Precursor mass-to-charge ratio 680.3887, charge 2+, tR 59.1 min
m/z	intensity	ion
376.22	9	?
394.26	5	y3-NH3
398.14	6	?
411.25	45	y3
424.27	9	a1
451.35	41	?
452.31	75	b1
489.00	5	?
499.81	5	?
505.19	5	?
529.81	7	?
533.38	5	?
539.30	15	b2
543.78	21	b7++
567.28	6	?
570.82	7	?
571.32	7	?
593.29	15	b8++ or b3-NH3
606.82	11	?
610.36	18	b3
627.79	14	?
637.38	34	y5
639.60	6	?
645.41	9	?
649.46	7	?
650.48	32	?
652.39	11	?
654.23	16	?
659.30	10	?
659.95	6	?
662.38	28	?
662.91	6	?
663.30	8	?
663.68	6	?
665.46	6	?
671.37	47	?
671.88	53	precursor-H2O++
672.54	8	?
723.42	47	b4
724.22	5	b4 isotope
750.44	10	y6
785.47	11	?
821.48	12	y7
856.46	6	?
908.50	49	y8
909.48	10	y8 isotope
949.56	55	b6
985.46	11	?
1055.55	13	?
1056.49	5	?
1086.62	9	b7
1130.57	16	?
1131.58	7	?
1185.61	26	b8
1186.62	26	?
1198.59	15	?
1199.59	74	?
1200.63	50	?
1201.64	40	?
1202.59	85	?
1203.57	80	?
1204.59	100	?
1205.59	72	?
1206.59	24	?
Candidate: (tmtpro)-FSALPEHVR
Conf.: 0.99
Formula: C56[13C]7H99N15[15N]2O16 | Error: -0.2 ppm | Bond coverage: 7 of 8 | From protein: Serine-protein kinase RsbW (KY5_4361, A0A291QCE6) | Position in protein: 8-16 | Observed mass: 1358.763 Da

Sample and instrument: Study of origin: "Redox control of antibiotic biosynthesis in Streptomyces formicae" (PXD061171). The sample was taken from Streptomyces formicae. Sample details: material: whole-cell biomass; medium: SFM agar; time: 5 days growth. The enzyme used for digestion was trypsin. The measurements used Orbitrap Eclipse as the mass spectrometer and CID for fragmentation. Expect fragment mass errors of up to 0.5 m/z.